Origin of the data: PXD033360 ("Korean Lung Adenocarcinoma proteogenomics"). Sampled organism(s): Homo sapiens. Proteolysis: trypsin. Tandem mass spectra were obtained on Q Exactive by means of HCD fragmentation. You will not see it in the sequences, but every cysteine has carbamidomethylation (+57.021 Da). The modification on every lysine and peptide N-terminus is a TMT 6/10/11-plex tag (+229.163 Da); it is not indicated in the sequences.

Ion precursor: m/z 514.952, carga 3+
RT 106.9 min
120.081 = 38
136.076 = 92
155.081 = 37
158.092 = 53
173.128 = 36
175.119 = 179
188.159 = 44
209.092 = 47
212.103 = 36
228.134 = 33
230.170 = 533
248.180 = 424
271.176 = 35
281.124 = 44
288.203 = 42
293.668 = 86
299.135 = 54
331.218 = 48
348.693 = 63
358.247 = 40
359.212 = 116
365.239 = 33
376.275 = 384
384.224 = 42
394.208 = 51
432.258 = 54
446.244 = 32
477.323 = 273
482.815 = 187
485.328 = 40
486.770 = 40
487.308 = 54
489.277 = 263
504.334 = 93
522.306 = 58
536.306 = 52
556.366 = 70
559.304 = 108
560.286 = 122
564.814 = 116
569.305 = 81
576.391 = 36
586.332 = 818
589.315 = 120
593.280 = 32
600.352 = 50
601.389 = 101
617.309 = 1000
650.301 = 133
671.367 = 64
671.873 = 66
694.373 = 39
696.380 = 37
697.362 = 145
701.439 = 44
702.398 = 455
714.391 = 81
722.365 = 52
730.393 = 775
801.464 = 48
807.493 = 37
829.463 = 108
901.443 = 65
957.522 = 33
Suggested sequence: ESGGGLVQPGGSLR (secure)
Modified residues: only the fixed ones; Monoisotopic mass: 1541.8365 Da; Explained intensity: 64%; Cleavages seen: 11 of 13; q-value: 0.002; Observed mass: 1541.834 Da; Peptide ends: one end was not made by the enzyme; Stretches of unproven order: G11-S12
Fragment assignments: 617.309 is b5 | 586.332 is y6 | 730.393 is b6 | 230.170 is whole tag | 702.398 is a6 | 489.277 is y5 | 175.119 is y1 | 697.362 is y7-17 | 560.286 is b4 | 589.315 is a5 | 359.212 is b1 | 829.463 is b7 | 293.668 is y6^2 | 714.391 is y7 | 569.305 is y6-17 | 348.693 is y7-18^2 | 299.135 is internal-PGGS | 432.258 is y4 | 158.092 is y1-17 | 801.464 is a7 | 331.218 is a1 | 288.203 is y2 | 155.081 is internal-PG | 696.380 is y7-18 | 212.103 is internal-PGG | 271.176 is y2-17 | 957.522 is b8 | 228.134 is internal-VQ | 446.244 is b2